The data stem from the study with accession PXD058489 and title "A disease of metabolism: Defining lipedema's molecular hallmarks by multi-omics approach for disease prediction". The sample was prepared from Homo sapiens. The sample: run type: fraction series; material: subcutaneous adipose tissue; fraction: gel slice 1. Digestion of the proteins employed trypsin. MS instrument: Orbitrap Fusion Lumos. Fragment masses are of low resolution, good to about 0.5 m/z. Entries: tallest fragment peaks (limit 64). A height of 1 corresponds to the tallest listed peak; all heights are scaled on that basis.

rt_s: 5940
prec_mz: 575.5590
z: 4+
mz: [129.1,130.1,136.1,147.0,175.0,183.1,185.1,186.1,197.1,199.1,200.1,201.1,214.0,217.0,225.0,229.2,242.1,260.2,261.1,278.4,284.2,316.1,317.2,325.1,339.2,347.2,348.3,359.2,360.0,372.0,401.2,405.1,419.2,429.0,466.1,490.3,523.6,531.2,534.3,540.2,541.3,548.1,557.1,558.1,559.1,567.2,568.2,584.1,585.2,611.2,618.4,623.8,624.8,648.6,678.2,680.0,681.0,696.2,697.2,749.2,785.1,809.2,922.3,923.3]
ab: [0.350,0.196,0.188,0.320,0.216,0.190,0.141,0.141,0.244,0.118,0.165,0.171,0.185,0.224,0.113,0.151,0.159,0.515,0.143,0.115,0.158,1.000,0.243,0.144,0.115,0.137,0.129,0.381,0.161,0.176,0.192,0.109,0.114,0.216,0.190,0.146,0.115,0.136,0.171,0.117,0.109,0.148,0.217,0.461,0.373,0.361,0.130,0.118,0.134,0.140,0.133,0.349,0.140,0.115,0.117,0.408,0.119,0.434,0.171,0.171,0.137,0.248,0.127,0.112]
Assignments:
  175.0 y1
  466.1 y3
  567.2 y4
  284.2 y4 2+
  696.2 y5
  809.2 y6
  405.1 y6 2+
  922.3 y7
  611.2 y10 2+
  680.0 y11 2+
  785.1 y13 2+
  242.1 b2
  225.0 b2-NH3
  372.0 b3-NH3
  585.2 b5-NH3
  623.8 b11-H2O 2+
  214.0 a2
  136.1 Imm-Y
  568.2 y4 isotope
  697.2 y5 isotope
Interpretation: QLM[Oxidation]NVEPIHADILLETYKR (confidence 0.99)
Modified residues: oxidation on M3 | Formula: C102H167N27O31S | Calculated monoisotopic mass: 2298.2042 Da | Precursor mass error: +1.2 ppm | Matched intensity: 31% | Backbone bonds with an ion: 10 of 18 | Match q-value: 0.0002 | Species: Homo sapiens | Precursor neutral mass: 2298.207 Da | Residues whose order the peaks leave open: Q1-L2, M3-E6, P7-I8, A10-I12, Y17-K18